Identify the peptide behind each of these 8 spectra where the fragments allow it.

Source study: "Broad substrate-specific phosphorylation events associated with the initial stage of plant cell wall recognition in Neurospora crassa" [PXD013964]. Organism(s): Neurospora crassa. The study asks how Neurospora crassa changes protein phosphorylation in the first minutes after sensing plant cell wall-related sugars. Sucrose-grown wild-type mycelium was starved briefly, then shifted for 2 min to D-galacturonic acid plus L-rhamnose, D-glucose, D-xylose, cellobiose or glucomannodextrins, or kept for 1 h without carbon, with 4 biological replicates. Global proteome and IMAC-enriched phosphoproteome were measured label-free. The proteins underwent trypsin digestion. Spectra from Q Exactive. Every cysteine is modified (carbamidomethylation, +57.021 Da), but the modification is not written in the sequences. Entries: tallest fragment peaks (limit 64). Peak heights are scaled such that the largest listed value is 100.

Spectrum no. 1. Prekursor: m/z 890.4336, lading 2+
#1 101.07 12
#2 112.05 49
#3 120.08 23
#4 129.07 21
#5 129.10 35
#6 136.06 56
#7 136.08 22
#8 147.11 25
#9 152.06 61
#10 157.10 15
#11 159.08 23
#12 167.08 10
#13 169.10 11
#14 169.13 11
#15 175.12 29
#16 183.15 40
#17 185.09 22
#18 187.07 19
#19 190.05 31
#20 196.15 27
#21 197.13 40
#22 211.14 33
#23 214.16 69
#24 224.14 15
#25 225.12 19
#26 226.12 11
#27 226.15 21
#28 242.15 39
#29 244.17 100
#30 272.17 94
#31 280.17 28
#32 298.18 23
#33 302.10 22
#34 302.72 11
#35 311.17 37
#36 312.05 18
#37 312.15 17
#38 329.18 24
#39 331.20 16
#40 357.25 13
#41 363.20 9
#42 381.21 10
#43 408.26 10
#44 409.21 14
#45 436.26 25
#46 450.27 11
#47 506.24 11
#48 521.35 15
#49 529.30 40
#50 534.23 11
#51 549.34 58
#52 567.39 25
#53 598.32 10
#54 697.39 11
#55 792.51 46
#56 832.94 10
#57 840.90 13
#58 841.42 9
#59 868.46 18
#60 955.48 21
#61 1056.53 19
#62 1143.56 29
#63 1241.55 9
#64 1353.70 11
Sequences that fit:
1. QISPLSTSGNVS(+79.97)PTSPK | confident
Neutral mass: 1778.853 Da
Order not shown by the fragments: Q1-I2, P4-L5, S6-S12, P13-T14
Marked peaks:
#1 101.07 12 = a1
#2 112.05 49 = unknown
#3 120.08 23 = unknown
#4 129.07 21 = unknown
#5 129.10 35 = y1-H2O
#6 136.06 56 = unknown
#7 136.08 22 = unknown
#8 147.11 25 = y1
#9 152.06 61 = unknown
#10 157.10 15 = unknown
#11 159.08 23 = unknown
#12 167.08 10 = unknown
#13 169.10 11 = unknown
#14 169.13 11 = unknown
#15 175.12 29 = unknown
#16 183.15 40 = unknown
#17 185.09 22 = unknown
#18 187.07 19 = unknown
#19 190.05 31 = unknown
#20 196.15 27 = unknown
#21 197.13 40 = unknown
#22 211.14 33 = unknown
#23 214.16 69 = a2
#24 224.14 15 = b2-H2O
#25 225.12 19 = b2-NH3
#26 226.12 11 = unknown
#27 226.15 21 = y2-H2O
#28 242.15 39 = b2
#29 244.17 100 = y2
#30 272.17 94 = unknown
#31 280.17 28 = int ISP-H2O
#32 298.18 23 = int ISP
#33 302.10 22 = unknown
#34 302.72 11 = unknown
#35 311.17 37 = b3-H2O
#36 312.05 18 = unknown
#37 312.15 17 = b3-NH3
#38 329.18 24 = b3
#39 331.20 16 = y3
#40 357.25 13 = unknown
#41 363.20 9 = unknown
#42 381.21 10 = unknown
#43 408.26 10 = unknown
#44 409.21 14 = b4-NH3
#45 436.26 25 = unknown
#46 450.27 11 = unknown
#47 506.24 11 = unknown
#48 521.35 15 = unknown
#49 529.30 40 = y5
#50 534.23 11 = unknown
#51 549.34 58 = unknown
#52 567.39 25 = unknown
#53 598.32 10 = y6-H3PO4
#54 697.39 11 = y7-H3PO4
#55 792.51 46 = unknown
#56 832.94 10 = unknown
#57 840.90 13 = unknown
#58 841.42 9 = unknown
#59 868.46 18 = y9-H3PO4
#60 955.48 21 = y10-H3PO4
#61 1056.53 19 = y11-H3PO4
#62 1143.56 29 = y12-H3PO4
#63 1241.55 9 = y12
#64 1353.70 11 = y14-H3PO4

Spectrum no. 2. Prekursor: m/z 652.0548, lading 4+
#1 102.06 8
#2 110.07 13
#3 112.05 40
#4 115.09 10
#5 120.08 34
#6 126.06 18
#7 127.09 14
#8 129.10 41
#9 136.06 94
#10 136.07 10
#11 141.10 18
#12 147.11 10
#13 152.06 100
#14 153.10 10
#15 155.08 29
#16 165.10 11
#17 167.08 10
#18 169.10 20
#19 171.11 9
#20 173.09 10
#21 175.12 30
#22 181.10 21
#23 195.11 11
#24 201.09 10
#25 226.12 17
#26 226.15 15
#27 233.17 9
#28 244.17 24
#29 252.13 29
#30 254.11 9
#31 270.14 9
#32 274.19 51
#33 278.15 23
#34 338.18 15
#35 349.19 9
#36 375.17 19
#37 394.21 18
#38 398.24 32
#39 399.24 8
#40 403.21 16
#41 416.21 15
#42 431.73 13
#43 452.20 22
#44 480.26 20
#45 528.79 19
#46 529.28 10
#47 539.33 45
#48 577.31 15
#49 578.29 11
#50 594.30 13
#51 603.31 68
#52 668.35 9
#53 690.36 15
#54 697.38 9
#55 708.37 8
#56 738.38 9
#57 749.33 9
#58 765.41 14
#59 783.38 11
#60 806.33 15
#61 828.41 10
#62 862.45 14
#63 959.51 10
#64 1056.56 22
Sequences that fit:
1. KAESPLSDAAAS(+79.97)PKPTAPGPSS(+79.97)PGPK | leaning
2. KAESPLSDAAAS(+79.97)PKPTAPGPS(+79.97)SPGPK | doubtful
The doubt is over which residue is modified.
Neutral mass: 2604.190 Da
Marked peaks for the leading candidate:
#1 102.06 8 = E immonium
#2 110.07 13 = unknown
#3 112.05 40 = unknown
#4 115.09 10 = unknown
#5 120.08 34 = unknown
#6 126.06 18 = unknown
#7 127.09 14 = unknown
#8 129.10 41 = y1-H2O
#9 136.06 94 = unknown
#10 136.07 10 = unknown
#11 141.10 18 = unknown
#12 147.11 10 = y1
#13 152.06 100 = unknown
#14 153.10 10 = unknown
#15 155.08 29 = unknown
#16 165.10 11 = unknown
#17 167.08 10 = unknown
#18 169.10 20 = unknown
#19 171.11 9 = unknown
#20 173.09 10 = unknown
#21 175.12 30 = unknown
#22 181.10 21 = unknown
#23 195.11 11 = unknown
#24 201.09 10 = unknown
#25 226.12 17 = unknown
#26 226.15 15 = y2-H2O
#27 233.17 9 = unknown
#28 244.17 24 = y2
#29 252.13 29 = unknown
#30 254.11 9 = unknown
#31 270.14 9 = unknown
#32 274.19 51 = unknown
#33 278.15 23 = unknown
#34 338.18 15 = unknown
#35 349.19 9 = unknown
#36 375.17 19 = y7^2
#37 394.21 18 = unknown
#38 398.24 32 = y4
#39 399.24 8 = unknown
#40 403.21 16 = y9-H3PO4^2
#41 416.21 15 = b4
#42 431.73 13 = unknown
#43 452.20 22 = y9^2
#44 480.26 20 = unknown
#45 528.79 19 = unknown
#46 529.28 10 = unknown
#47 539.33 45 = unknown
#48 577.31 15 = unknown
#49 578.29 11 = unknown
#50 594.30 13 = unknown
#51 603.31 68 = unknown
#52 668.35 9 = b14-H3PO4^2
#53 690.36 15 = unknown
#54 697.38 9 = unknown
#55 708.37 8 = y8-H3PO4
#56 738.38 9 = unknown
#57 749.33 9 = y7
#58 765.41 14 = unknown
#59 783.38 11 = unknown
#60 806.33 15 = y8
#61 828.41 10 = b8
#62 862.45 14 = unknown
#63 959.51 10 = unknown
#64 1056.56 22 = unknown

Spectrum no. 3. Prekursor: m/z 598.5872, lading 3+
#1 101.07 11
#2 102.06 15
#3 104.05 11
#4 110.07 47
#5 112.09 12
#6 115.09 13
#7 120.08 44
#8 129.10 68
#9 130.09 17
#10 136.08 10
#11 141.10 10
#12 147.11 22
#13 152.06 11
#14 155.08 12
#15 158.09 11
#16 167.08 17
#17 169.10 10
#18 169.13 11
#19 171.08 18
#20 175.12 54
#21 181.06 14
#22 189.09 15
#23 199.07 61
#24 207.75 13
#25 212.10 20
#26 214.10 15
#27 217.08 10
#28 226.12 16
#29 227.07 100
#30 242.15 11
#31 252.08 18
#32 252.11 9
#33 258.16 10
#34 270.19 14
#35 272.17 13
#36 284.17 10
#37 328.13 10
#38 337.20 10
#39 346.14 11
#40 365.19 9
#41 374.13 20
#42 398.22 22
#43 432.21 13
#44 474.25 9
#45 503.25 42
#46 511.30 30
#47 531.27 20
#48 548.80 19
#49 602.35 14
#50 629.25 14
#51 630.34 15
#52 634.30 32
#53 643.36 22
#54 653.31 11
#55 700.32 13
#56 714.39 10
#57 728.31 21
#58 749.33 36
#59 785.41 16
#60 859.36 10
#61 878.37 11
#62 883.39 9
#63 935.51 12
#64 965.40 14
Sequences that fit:
1. RTS(+79.97)FGVTSEDMAQER | fairly confident
Neutral mass: 1792.740 Da
Order not shown by the fragments: R1-T2, S3-G5, Q13-E14
Marked peaks:
#1 101.07 11 = Q immonium
#2 102.06 15 = E immonium
#3 104.05 11 = M immonium
#4 110.07 47 = unknown
#5 112.09 12 = R-NH3 immonium
#6 115.09 13 = unknown
#7 120.08 44 = F immonium
#8 129.10 68 = unknown
#9 130.09 17 = unknown
#10 136.08 10 = unknown
#11 141.10 10 = unknown
#12 147.11 22 = unknown
#13 152.06 11 = unknown
#14 155.08 12 = unknown
#15 158.09 11 = y1-NH3
#16 167.08 17 = unknown
#17 169.10 10 = unknown
#18 169.13 11 = unknown
#19 171.08 18 = unknown
#20 175.12 54 = y1
#21 181.06 14 = unknown
#22 189.09 15 = unknown
#23 199.07 61 = unknown
#24 207.75 13 = unknown
#25 212.10 20 = unknown
#26 214.10 15 = unknown
#27 217.08 10 = unknown
#28 226.12 16 = unknown
#29 227.07 100 = unknown
#30 242.15 11 = unknown
#31 252.08 18 = unknown
#32 252.11 9 = unknown
#33 258.16 10 = b2
#34 270.19 14 = unknown
#35 272.17 13 = unknown
#36 284.17 10 = unknown
#37 328.13 10 = unknown
#38 337.20 10 = unknown
#39 346.14 11 = unknown
#40 365.19 9 = unknown
#41 374.13 20 = unknown
#42 398.22 22 = unknown
#43 432.21 13 = y3
#44 474.25 9 = b4-H3PO4
#45 503.25 42 = y4
#46 511.30 30 = unknown
#47 531.27 20 = b5-H3PO4
#48 548.80 19 = unknown
#49 602.35 14 = unknown
#50 629.25 14 = b5
#51 630.34 15 = b6-H3PO4
#52 634.30 32 = y5
#53 643.36 22 = unknown
#54 653.31 11 = unknown
#55 700.32 13 = unknown
#56 714.39 10 = unknown
#57 728.31 21 = b6
#58 749.33 36 = y6
#59 785.41 16 = unknown
#60 859.36 10 = unknown
#61 878.37 11 = y7
#62 883.39 9 = unknown
#63 935.51 12 = unknown
#64 965.40 14 = y8

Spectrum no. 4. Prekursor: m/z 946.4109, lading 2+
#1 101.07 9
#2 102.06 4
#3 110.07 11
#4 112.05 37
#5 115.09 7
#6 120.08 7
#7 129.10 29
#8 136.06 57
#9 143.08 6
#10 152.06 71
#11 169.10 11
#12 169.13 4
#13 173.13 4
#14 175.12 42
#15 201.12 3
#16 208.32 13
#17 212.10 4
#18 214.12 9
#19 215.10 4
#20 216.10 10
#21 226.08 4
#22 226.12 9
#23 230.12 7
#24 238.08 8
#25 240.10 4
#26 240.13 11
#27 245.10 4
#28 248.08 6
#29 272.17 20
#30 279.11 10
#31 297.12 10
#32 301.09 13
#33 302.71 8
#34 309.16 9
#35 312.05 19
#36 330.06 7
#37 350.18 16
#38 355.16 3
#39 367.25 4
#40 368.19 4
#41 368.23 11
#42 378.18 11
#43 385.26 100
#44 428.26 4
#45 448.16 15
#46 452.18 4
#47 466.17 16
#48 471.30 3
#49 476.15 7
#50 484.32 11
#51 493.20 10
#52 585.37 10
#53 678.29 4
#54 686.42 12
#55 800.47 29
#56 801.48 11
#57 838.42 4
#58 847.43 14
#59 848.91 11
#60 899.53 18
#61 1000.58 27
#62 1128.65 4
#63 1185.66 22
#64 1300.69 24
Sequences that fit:
1. S(+79.97)ST(+79.97)GVDGQTVNTTVPIR | tentative
2. S(+79.97)S(+79.97)TGVDGQTVNTTVPIR | doubtful
3. SS(+79.97)T(+79.97)GVDGQTVNTTVPIR | doubtful
The doubt is over which residue is modified.
Neutral mass: 1890.807 Da
Marked peaks for the leading candidate:
#1 101.07 9 = Q immonium
#2 102.06 4 = unknown
#3 110.07 11 = unknown
#4 112.05 37 = unknown
#5 115.09 7 = unknown
#6 120.08 7 = unknown
#7 129.10 29 = unknown
#8 136.06 57 = unknown
#9 143.08 6 = unknown
#10 152.06 71 = unknown
#11 169.10 11 = unknown
#12 169.13 4 = unknown
#13 173.13 4 = unknown
#14 175.12 42 = y1
#15 201.12 3 = unknown
#16 208.32 13 = unknown
#17 212.10 4 = unknown
#18 214.12 9 = unknown
#19 215.10 4 = unknown
#20 216.10 10 = unknown
#21 226.08 4 = unknown
#22 226.12 9 = unknown
#23 230.12 7 = unknown
#24 238.08 8 = unknown
#25 240.10 4 = unknown
#26 240.13 11 = unknown
#27 245.10 4 = unknown
#28 248.08 6 = unknown
#29 272.17 20 = unknown
#30 279.11 10 = unknown
#31 297.12 10 = unknown
#32 301.09 13 = unknown
#33 302.71 8 = unknown
#34 309.16 9 = unknown
#35 312.05 19 = unknown
#36 330.06 7 = unknown
#37 350.18 16 = unknown
#38 355.16 3 = unknown
#39 367.25 4 = y3-H2O
#40 368.19 4 = unknown
#41 368.23 11 = y3-NH3
#42 378.18 11 = unknown
#43 385.26 100 = y3
#44 428.26 4 = unknown
#45 448.16 15 = unknown
#46 452.18 4 = unknown
#47 466.17 16 = unknown
#48 471.30 3 = unknown
#49 476.15 7 = unknown
#50 484.32 11 = y4
#51 493.20 10 = unknown
#52 585.37 10 = y5
#53 678.29 4 = unknown
#54 686.42 12 = y6
#55 800.47 29 = y7
#56 801.48 11 = unknown
#57 838.42 4 = unknown
#58 847.43 14 = unknown
#59 848.91 11 = unknown
#60 899.53 18 = y8
#61 1000.58 27 = y9
#62 1128.65 4 = y10
#63 1185.66 22 = y11
#64 1300.69 24 = y12

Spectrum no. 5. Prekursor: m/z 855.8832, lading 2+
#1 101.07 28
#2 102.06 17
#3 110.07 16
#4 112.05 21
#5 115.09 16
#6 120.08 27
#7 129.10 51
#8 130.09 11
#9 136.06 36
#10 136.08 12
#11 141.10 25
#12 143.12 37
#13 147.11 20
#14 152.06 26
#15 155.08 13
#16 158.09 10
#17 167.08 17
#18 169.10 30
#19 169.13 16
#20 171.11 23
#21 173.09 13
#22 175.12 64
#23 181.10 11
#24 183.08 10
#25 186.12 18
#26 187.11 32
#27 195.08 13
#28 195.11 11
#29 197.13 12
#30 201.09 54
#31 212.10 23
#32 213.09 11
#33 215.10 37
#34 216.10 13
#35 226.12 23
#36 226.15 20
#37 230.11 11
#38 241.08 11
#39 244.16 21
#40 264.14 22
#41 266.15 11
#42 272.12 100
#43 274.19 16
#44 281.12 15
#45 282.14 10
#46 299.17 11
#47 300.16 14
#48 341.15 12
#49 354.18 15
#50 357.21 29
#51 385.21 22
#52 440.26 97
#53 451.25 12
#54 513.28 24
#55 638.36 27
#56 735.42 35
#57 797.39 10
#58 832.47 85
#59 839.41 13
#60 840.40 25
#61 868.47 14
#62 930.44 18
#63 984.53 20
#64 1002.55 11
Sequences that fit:
1. DVGIQTS(+79.97)PPPTPS(+79.97)VR | tentative
2. DVGIQT(+79.97)SPPPTPS(+79.97)VR | doubtful
The doubt is over which residue is modified.
Neutral mass: 1709.752 Da
Marked peaks for the leading candidate:
#1 101.07 28 = Q immonium
#2 102.06 17 = unknown
#3 110.07 16 = unknown
#4 112.05 21 = unknown
#5 115.09 16 = unknown
#6 120.08 27 = unknown
#7 129.10 51 = unknown
#8 130.09 11 = unknown
#9 136.06 36 = unknown
#10 136.08 12 = unknown
#11 141.10 25 = unknown
#12 143.12 37 = unknown
#13 147.11 20 = unknown
#14 152.06 26 = unknown
#15 155.08 13 = unknown
#16 158.09 10 = y1-NH3
#17 167.08 17 = unknown
#18 169.10 30 = unknown
#19 169.13 16 = unknown
#20 171.11 23 = unknown
#21 173.09 13 = unknown
#22 175.12 64 = y1
#23 181.10 11 = unknown
#24 183.08 10 = unknown
#25 186.12 18 = unknown
#26 187.11 32 = a2
#27 195.08 13 = unknown
#28 195.11 11 = unknown
#29 197.13 12 = unknown
#30 201.09 54 = unknown
#31 212.10 23 = unknown
#32 213.09 11 = unknown
#33 215.10 37 = b2
#34 216.10 13 = unknown
#35 226.12 23 = unknown
#36 226.15 20 = unknown
#37 230.11 11 = unknown
#38 241.08 11 = unknown
#39 244.16 21 = unknown
#40 264.14 22 = unknown
#41 266.15 11 = unknown
#42 272.12 100 = b3
#43 274.19 16 = y2
#44 281.12 15 = unknown
#45 282.14 10 = unknown
#46 299.17 11 = int GIQ
#47 300.16 14 = unknown
#48 341.15 12 = unknown
#49 354.18 15 = unknown
#50 357.21 29 = a4
#51 385.21 22 = b4
#52 440.26 97 = y4-H3PO4
#53 451.25 12 = unknown
#54 513.28 24 = unknown
#55 638.36 27 = y6-H3PO4
#56 735.42 35 = y7-H3PO4
#57 797.39 10 = unknown
#58 832.47 85 = y8-H3PO4
#59 839.41 13 = unknown
#60 840.40 25 = unknown
#61 868.47 14 = unknown
#62 930.44 18 = y8
#63 984.53 20 = unknown
#64 1002.55 11 = unknown

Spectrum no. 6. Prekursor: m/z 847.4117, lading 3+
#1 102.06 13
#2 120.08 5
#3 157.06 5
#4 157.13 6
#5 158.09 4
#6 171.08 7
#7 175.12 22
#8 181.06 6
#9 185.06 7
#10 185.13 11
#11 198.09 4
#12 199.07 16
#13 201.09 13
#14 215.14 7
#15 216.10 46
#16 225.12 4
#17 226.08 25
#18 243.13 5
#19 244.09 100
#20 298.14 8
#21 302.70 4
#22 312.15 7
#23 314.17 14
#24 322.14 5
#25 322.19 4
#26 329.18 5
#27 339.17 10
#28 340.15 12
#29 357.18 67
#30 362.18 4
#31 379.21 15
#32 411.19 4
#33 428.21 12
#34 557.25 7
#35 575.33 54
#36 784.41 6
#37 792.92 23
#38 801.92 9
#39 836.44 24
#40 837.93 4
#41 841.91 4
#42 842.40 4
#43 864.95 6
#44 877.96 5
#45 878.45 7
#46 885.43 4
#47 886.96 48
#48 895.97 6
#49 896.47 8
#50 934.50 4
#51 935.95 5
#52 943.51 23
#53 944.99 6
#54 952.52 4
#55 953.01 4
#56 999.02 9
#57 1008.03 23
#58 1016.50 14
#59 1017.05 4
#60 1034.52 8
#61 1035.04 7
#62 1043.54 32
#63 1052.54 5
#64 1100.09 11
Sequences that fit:
1. NELAELTSPTLTRPGSMS(+79.97)PVGFR | leaning
2. NELAELTSPTLTRPGS(+79.97)MSPVGFR | doubtful
The doubt is over which residue is modified.
Neutral mass: 2539.213 Da
Marked peaks for the leading candidate:
#1 102.06 13 = E immonium
#2 120.08 5 = F immonium
#3 157.06 5 = unknown
#4 157.13 6 = int LA-CO
#5 158.09 4 = y1-NH3
#6 171.08 7 = unknown
#7 175.12 22 = y1
#8 181.06 6 = unknown
#9 185.06 7 = unknown
#10 185.13 11 = int LA
#11 198.09 4 = unknown
#12 199.07 16 = unknown
#13 201.09 13 = int AE
#14 215.14 7 = int LT
#15 216.10 46 = a2
#16 225.12 4 = int EL-H2O
#17 226.08 25 = b2-H2O
#18 243.13 5 = int EL
#19 244.09 100 = b2
#20 298.14 8 = unknown
#21 302.70 4 = unknown
#22 312.15 7 = unknown
#23 314.17 14 = int ELA
#24 322.14 5 = unknown
#25 322.19 4 = y2
#26 329.18 5 = a3
#27 339.17 10 = b3-H2O
#28 340.15 12 = b3-NH3
#29 357.18 67 = b3
#30 362.18 4 = y3-NH3
#31 379.21 15 = y3
#32 411.19 4 = b4-NH3
#33 428.21 12 = b4
#34 557.25 7 = b5
#35 575.33 54 = y5
#36 784.41 6 = unknown
#37 792.92 23 = y15-H3PO4^2
#38 801.92 9 = unknown
#39 836.44 24 = y16-H3PO4^2
#40 837.93 4 = unknown
#41 841.91 4 = y15^2
#42 842.40 4 = unknown
#43 864.95 6 = unknown
#44 877.96 5 = unknown
#45 878.45 7 = unknown
#46 885.43 4 = y16^2
#47 886.96 48 = y17-H3PO4^2
#48 895.97 6 = unknown
#49 896.47 8 = unknown
#50 934.50 4 = unknown
#51 935.95 5 = y17^2
#52 943.51 23 = y18-H3PO4^2
#53 944.99 6 = unknown
#54 952.52 4 = unknown
#55 953.01 4 = unknown
#56 999.02 9 = unknown
#57 1008.03 23 = y19-H3PO4^2
#58 1016.50 14 = y10-H3PO4
#59 1017.05 4 = unknown
#60 1034.52 8 = unknown
#61 1035.04 7 = unknown
#62 1043.54 32 = y20-H3PO4^2
#63 1052.54 5 = unknown
#64 1100.09 11 = unknown

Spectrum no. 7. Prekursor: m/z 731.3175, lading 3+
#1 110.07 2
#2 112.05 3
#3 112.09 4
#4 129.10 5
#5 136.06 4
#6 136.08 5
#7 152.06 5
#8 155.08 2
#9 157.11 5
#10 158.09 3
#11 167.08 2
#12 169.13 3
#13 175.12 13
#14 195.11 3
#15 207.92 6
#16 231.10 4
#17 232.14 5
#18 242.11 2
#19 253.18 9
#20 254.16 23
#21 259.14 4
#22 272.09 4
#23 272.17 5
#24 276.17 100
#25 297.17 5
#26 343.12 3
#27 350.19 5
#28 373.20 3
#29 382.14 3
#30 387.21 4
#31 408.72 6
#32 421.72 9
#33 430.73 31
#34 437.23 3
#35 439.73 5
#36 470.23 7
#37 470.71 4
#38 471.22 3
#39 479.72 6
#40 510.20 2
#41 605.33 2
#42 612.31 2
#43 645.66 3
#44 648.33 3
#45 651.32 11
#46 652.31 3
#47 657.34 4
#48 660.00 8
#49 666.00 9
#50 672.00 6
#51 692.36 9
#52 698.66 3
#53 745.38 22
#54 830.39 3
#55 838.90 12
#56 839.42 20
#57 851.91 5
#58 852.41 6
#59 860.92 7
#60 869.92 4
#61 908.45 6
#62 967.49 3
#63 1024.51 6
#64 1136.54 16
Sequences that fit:
1. RPNS(+79.97)RPTS(+79.97)PMYPGSLDTR | fairly confident
Neutral mass: 2190.931 Da
Order not shown by the fragments: R1-P2, N3-S8, P9-M10, G13-D16
Marked peaks:
#1 110.07 2 = unknown
#2 112.05 3 = unknown
#3 112.09 4 = R-NH3 immonium
#4 129.10 5 = unknown
#5 136.06 4 = unknown
#6 136.08 5 = Y immonium
#7 152.06 5 = unknown
#8 155.08 2 = int PG
#9 157.11 5 = y1-H2O
#10 158.09 3 = y1-NH3
#11 167.08 2 = unknown
#12 169.13 3 = unknown
#13 175.12 13 = y1
#14 195.11 3 = unknown
#15 207.92 6 = unknown
#16 231.10 4 = unknown
#17 232.14 5 = unknown
#18 242.11 2 = int PGS
#19 253.18 9 = unknown
#20 254.16 23 = b2
#21 259.14 4 = y2-NH3
#22 272.09 4 = unknown
#23 272.17 5 = unknown
#24 276.17 100 = y2
#25 297.17 5 = b5-H3PO4^2
#26 343.12 3 = unknown
#27 350.19 5 = b3-H2O
#28 373.20 3 = y7^2
#29 382.14 3 = unknown
#30 387.21 4 = unknown
#31 408.72 6 = unknown
#32 421.72 9 = unknown
#33 430.73 31 = unknown
#34 437.23 3 = b4-H3PO4
#35 439.73 5 = unknown
#36 470.23 7 = int PGSLD
#37 470.71 4 = unknown
#38 471.22 3 = unknown
#39 479.72 6 = b8-H3PO4^2
#40 510.20 2 = unknown
#41 605.33 2 = unknown
#42 612.31 2 = unknown
#43 645.66 3 = unknown
#44 648.33 3 = y6
#45 651.32 11 = unknown
#46 652.31 3 = unknown
#47 657.34 4 = unknown
#48 660.00 8 = unknown
#49 666.00 9 = unknown
#50 672.00 6 = unknown
#51 692.36 9 = unknown
#52 698.66 3 = precursor-H3PO4^3
#53 745.38 22 = y7
#54 830.39 3 = unknown
#55 838.90 12 = unknown
#56 839.42 20 = unknown
#57 851.91 5 = unknown
#58 852.41 6 = unknown
#59 860.92 7 = unknown
#60 869.92 4 = unknown
#61 908.45 6 = y8
#62 967.49 3 = unknown
#63 1024.51 6 = unknown
#64 1136.54 16 = y10

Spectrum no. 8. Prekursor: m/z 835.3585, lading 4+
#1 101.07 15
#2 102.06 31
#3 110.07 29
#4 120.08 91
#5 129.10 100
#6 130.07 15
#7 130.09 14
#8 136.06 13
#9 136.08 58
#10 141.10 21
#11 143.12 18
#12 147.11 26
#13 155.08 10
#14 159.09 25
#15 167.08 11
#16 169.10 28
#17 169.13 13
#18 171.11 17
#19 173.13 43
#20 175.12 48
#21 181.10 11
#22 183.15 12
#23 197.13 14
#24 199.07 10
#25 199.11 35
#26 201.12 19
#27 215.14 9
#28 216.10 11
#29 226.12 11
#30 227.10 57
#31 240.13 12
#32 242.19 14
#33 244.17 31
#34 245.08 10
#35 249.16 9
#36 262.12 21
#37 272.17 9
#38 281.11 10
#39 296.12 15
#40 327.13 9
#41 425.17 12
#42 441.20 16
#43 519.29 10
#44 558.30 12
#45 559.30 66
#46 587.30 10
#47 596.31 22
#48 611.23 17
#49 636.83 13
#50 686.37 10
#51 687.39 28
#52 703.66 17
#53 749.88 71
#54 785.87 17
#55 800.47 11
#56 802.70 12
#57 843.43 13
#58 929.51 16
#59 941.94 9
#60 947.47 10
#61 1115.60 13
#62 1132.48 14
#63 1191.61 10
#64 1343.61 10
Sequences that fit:
1. LKDESDWEEPES(+79.97)EGEPEVDEELKGAQQR | fairly confident
Neutral mass: 3337.405 Da
Order not shown by the fragments: L1-K2, D3-E9, P10-E15, P16-E17, D19-E21, G24-Q27
Marked peaks:
#1 101.07 15 = Q immonium
#2 102.06 31 = E immonium
#3 110.07 29 = unknown
#4 120.08 91 = unknown
#5 129.10 100 = unknown
#6 130.07 15 = unknown
#7 130.09 14 = unknown
#8 136.06 13 = unknown
#9 136.08 58 = unknown
#10 141.10 21 = unknown
#11 143.12 18 = unknown
#12 147.11 26 = unknown
#13 155.08 10 = unknown
#14 159.09 25 = W immonium
#15 167.08 11 = unknown
#16 169.10 28 = unknown
#17 169.13 13 = unknown
#18 171.11 17 = unknown
#19 173.13 43 = unknown
#20 175.12 48 = y1
#21 181.10 11 = unknown
#22 183.15 12 = unknown
#23 197.13 14 = unknown
#24 199.07 10 = unknown
#25 199.11 35 = unknown
#26 201.12 19 = unknown
#27 215.14 9 = unknown
#28 216.10 11 = unknown
#29 226.12 11 = unknown
#30 227.10 57 = unknown
#31 240.13 12 = unknown
#32 242.19 14 = b2
#33 244.17 31 = unknown
#34 245.08 10 = unknown
#35 249.16 9 = unknown
#36 262.12 21 = unknown
#37 272.17 9 = unknown
#38 281.11 10 = unknown
#39 296.12 15 = unknown
#40 327.13 9 = unknown
#41 425.17 12 = unknown
#42 441.20 16 = int PEVD
#43 519.29 10 = unknown
#44 558.30 12 = unknown
#45 559.30 66 = y5
#46 587.30 10 = y10^2
#47 596.31 22 = unknown
#48 611.23 17 = unknown
#49 636.83 13 = y11^2
#50 686.37 10 = unknown
#51 687.39 28 = y6
#52 703.66 17 = unknown
#53 749.88 71 = y13^2
#54 785.87 17 = unknown
#55 800.47 11 = y7
#56 802.70 12 = unknown
#57 843.43 13 = unknown
#58 929.51 16 = unknown
#59 941.94 9 = y17-H3PO4^2
#60 947.47 10 = unknown
#61 1115.60 13 = unknown
#62 1132.48 14 = b9
#63 1191.61 10 = unknown
#64 1343.61 10 = unknown